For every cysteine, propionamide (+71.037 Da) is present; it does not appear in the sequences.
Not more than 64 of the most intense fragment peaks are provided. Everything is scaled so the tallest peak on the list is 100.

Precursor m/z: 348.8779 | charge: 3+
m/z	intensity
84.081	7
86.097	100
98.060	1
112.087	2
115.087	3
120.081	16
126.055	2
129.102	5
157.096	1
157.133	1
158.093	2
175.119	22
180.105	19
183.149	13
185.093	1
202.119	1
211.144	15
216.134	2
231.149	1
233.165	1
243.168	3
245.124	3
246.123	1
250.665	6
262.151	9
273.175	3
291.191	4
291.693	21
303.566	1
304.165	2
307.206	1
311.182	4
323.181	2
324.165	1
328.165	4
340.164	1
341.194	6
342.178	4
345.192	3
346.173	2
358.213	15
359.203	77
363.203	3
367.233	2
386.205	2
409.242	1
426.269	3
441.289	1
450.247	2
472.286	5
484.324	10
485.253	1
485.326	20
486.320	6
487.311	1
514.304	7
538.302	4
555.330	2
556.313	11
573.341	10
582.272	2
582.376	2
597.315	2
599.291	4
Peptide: SKPLFIPSR, 0.99
Precursor mass error: -0.9 ppm
Cleavages seen: 7 of 8
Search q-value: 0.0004
Protein: Alanine--glyoxylate aminotransferase (AGXT, A7MBF1)
Residues: 37-45
Species: Bos taurus
Neutral mass: 1043.612 Da
Termini: one end was not made by the enzyme
Order not shown by the fragments: S1-K2
Ion assignments: 175.119 (y1), 262.151 (y2), 359.203 (y3), 180.105 (y3 2+), 472.286 (y4), 216.134 (b2), 157.096 (b3 2+), 426.269 (b4), 573.341 (b5), 158.093 (y1-NH3), 245.124 (y2-NH3), 341.194 (y3-H2O), 342.178 (y3-NH3), 358.213 (y6-NH3 2+), 409.242 (b4-NH3), 555.330 (b5-H2O), 556.313 (b5-NH3), 183.149 (PL-CO internal), 185.093 (PS internal), 211.144 (PL internal), 84.081 (K-NH3 immonium), 86.097 (L/I immonium), 112.087 (R-NH3 immonium), 120.081 (F immonium)

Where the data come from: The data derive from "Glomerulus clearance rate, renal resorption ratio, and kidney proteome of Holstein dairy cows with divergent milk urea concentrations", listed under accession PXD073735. Source species: Bos taurus. Conditions of this sample: strain: German Holstein; material: kidney cortex and medulla; medium: total mixed ration, 15% crude protein. Enzyme used for proteolysis: trypsin. Note that the instrument was Q Exactive HF.